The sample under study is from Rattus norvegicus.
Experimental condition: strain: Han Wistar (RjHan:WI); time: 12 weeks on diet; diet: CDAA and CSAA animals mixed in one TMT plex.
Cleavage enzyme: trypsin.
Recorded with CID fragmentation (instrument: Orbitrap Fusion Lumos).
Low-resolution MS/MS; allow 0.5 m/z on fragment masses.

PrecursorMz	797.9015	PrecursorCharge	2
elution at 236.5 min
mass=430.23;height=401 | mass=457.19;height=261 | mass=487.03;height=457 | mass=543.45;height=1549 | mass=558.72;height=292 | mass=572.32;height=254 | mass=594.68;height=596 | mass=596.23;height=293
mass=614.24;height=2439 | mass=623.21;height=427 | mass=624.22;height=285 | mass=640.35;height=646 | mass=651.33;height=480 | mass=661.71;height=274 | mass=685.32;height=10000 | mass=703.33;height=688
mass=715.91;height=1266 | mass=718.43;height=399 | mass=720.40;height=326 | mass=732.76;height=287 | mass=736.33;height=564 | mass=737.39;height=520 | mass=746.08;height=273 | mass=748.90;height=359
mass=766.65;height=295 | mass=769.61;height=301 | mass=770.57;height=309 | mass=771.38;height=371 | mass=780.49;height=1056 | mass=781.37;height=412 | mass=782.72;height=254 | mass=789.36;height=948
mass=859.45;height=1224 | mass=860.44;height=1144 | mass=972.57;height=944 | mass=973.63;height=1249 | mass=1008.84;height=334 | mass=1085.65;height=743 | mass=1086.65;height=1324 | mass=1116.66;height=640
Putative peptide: [TMT6plex]-QAADMILLDDNF
ID confidence: likely
Measured neutral mass: 1593.788 Da
Assigned peaks: 623.21 -> y5, 736.33 -> y6, 859.45 -> b6, 972.57 -> b7, 1085.65 -> b8